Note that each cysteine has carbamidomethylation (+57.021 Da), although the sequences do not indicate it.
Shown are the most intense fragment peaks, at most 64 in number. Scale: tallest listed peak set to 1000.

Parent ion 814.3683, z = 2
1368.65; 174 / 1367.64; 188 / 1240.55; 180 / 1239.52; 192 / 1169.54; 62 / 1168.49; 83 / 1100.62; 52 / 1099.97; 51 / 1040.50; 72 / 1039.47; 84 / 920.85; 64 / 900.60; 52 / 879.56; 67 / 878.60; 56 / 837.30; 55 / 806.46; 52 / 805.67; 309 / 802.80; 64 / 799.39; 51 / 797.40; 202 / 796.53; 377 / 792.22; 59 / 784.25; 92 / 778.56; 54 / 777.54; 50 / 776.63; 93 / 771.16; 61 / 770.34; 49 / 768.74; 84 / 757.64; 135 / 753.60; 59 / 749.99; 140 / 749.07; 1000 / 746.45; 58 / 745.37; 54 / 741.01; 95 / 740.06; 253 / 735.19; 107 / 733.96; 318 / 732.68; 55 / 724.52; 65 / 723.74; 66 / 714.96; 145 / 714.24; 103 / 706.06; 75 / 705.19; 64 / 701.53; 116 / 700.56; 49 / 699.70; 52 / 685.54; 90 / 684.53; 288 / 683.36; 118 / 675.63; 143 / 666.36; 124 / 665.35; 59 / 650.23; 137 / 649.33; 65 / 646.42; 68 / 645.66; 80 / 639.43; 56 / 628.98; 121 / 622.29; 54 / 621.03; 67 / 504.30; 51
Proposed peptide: TVYEETCREAQEL [99%]
Chemical formula: C67H106N18O27S; Monoisotopic mass: 1626.7196 Da; Error: +1.5 ppm; Share of listed intensity explained: 37%; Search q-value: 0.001; Order not shown by the fragments: T1-V2, Y3-E5, T6-C7
Ions assigned:
1368.65; 174 [b11+ iso1] / 1367.64; 188 [b11+] / 1240.55; 180 [b10+ iso1] / 1239.52; 192 [b10+] / 1169.54; 62 [b9+ iso1] / 1168.49; 83 [b9+] / 1100.62; 52 [none] / 1099.97; 51 [none] / 1040.50; 72 [none] / 1039.47; 84 [b8+] / 920.85; 64 [none] / 900.60; 52 [none] / 879.56; 67 [none] / 878.60; 56 [none] / 837.30; 55 [none] / 806.46; 52 [none] / 805.67; 309 [precursor-H2O++] / 802.80; 64 [none] / 799.39; 51 [none] / 797.40; 202 [none] / 796.53; 377 [none] / 792.22; 59 [none] / 784.25; 92 [none] / 778.56; 54 [none] / 777.54; 50 [none] / 776.63; 93 [none] / 771.16; 61 [none] / 770.34; 49 [none] / 768.74; 84 [none] / 757.64; 135 [none] / 753.60; 59 [none] / 749.99; 140 [none] / 749.07; 1000 [b12++] / 746.45; 58 [none] / 745.37; 54 [y6+] / 741.01; 95 [none] / 740.06; 253 [none] / 735.19; 107 [none] / 733.96; 318 [none] / 732.68; 55 [none] / 724.52; 65 [none] / 723.74; 66 [none] / 714.96; 145 [none] / 714.24; 103 [y11++] / 706.06; 75 [none] / 705.19; 64 [none] / 701.53; 116 [none] / 700.56; 49 [none] / 699.70; 52 [none] / 685.54; 90 [none] / 684.53; 288 [b11++] / 683.36; 118 [none] / 675.63; 143 [none] / 666.36; 124 [none] / 665.35; 59 [none] / 650.23; 137 [none] / 649.33; 65 [none] / 646.42; 68 [none] / 645.66; 80 [none] / 639.43; 56 [none] / 628.98; 121 [none] / 622.29; 54 [b5+] / 621.03; 67 [none] / 504.30; 51 [none]

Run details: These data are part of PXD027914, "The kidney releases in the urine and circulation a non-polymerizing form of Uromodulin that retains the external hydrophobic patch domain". Organism(s): Homo sapiens. Recorded for this sample: method: Orbitrap Fusion Lumos, chymotrypsin digest, CID. Enzyme used for proteolysis: chymotrypsin. The technique used to fragment the peptides was CID. Low-resolution MS/MS; allow 0.5 m/z on fragment masses.